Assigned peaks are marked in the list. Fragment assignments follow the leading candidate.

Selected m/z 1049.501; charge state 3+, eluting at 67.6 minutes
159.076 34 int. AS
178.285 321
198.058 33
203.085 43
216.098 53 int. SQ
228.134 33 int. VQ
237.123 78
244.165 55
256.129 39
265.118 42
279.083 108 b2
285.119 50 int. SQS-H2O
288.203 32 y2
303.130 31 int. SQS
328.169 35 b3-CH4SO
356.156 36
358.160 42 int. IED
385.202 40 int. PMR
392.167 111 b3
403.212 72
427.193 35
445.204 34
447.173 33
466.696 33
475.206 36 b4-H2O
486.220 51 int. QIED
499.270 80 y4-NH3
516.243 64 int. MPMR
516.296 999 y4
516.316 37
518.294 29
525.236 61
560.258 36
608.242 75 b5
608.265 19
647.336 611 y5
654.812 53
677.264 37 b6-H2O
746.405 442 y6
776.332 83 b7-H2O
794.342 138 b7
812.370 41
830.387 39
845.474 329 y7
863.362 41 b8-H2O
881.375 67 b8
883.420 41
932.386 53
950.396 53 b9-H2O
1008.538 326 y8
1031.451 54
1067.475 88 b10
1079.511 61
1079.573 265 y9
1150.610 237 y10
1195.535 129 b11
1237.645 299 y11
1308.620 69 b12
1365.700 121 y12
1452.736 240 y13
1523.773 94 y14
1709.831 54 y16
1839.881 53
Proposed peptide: MM[+15.9949]LTDSVSSVQIEDAASQSAAYVVMPMRL
Match confidence: uncertain, 55%
Not ruled out: M[+15.9949]MLTDSVSSVQIEDAASQSAAYVVMPMRL (uncertain, 40%)
Same sequence; the site is what is uncertain.
Taxon: Escherichia coli
Observed mass: 3145.481 Da

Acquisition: Sample organism: Escherichia coli. Sample conditions: run type: fraction series; strain: K12; material: affinity pull-down eluate from cell lysate; genotype: SPA-tagged nusG; treatment: anti-FLAG pull-down, bait NusG; extract: sulfo-SDA crosslinked tryptic peptides, peptide size exclusion fraction; fraction: SEC fraction 05. The protease here was trypsin. The experiment used Orbitrap Fusion Lumos as its mass spectrometer.